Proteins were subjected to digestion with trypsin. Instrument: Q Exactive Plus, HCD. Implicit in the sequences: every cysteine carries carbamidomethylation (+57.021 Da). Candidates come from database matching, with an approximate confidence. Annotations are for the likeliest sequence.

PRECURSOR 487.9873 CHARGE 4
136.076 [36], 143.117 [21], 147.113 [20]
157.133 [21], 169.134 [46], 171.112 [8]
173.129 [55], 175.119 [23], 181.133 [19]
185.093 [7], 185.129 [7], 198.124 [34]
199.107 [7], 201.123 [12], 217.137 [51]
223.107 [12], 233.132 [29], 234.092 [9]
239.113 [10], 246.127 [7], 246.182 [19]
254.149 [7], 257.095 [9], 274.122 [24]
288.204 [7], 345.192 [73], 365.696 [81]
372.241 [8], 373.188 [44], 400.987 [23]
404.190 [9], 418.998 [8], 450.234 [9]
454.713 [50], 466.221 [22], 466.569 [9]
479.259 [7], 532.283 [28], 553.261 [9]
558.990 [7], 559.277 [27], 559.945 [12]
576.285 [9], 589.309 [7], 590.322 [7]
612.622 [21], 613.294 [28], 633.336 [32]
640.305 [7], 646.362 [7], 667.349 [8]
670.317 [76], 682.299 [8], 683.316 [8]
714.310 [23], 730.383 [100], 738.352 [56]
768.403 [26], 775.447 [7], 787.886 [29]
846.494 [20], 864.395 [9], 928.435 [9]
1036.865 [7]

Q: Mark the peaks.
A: imm. Y 136.076 | y1 175.119 | a2 246.127 | b2 274.122 | y3-H2O 345.192 | y7^2+ 404.190 | y4 450.234 | y8^2+ 454.713 | y15^3+ 559.277 | y16^3+ 612.622 | y5 613.294 | y6 670.317 | y13^2+ 738.352 | y14^2+ 787.886

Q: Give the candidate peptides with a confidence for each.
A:
* LCTVAQRPDTHGYSTSR - 99%

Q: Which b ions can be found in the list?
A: b2.

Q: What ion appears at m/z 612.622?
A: m/z 612.622 is identified as y16^3+, representing the last 16 residues (CTVAQRPDTHGYSTSR), charge 3+.

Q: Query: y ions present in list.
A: y1, y4, y5, y6, y7, y8, y13, y14, y15 and y16.